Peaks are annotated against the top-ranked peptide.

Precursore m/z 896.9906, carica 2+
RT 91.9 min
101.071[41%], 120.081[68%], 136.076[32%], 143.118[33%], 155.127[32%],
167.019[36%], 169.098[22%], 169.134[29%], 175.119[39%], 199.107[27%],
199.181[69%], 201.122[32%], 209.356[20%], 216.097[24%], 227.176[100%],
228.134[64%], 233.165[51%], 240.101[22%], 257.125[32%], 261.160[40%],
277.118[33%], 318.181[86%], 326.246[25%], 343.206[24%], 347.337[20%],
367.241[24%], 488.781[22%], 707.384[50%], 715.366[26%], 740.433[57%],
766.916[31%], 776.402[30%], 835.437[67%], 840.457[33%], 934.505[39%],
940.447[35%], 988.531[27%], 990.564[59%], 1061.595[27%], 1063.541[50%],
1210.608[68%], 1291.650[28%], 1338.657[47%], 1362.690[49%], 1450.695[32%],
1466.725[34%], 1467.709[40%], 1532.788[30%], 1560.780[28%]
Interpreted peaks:
- 155.127: y1 +K(+8)
- 343.206: y3 +TS
- 740.433: y7
- 990.564: y9 +HI
- 1061.595: y10 +A
- 1291.650: y12 +DD
- 1362.690: y13 +A
- 1532.788: y15 +GI
- 766.916: y15²⁺
- 840.457: y16²⁺ +F
- 261.160: b2 +IF
- 318.181: b3 +G
- 940.447: b9
- 776.402: b15²⁺
- 233.165: a2
- 120.081: imm. F
Ranked matches: {"IFGIADDAHIGNLLTSK(+8)": 0.98}
Formula: C74[13C]6H129N19[15N]2O25; Calculated monoisotopic mass: 1791.9610 Da; Precursor error: +3.1 ppm; Matched intensity: 35%; Bond coverage: 12 of 16; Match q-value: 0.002; Source protein: Protein C-mannosyl-transferase DPY19L1 (DPY19L1, Q2PZI1); Position in protein: 361-377; Taxon: Homo sapiens; Observed mass: 1791.967 Da
Likely also present: ILVQQFEVQLQQYR (2+), giving y1 175.119, b2 227.176, y5 707.384, y6 835.437, y7 934.505, y8 1063.541, y9 1210.608, y11 1466.725

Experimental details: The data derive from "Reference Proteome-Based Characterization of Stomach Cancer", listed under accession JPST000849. Organism(s): Homo sapiens. Conditions of this sample: strain: SNU-1; material: cells; health: stomach cancer; fraction: fraction 7. Enzymatic digestion was performed using trypsin. MS instrument: Q Exactive | fragmentation: HCD.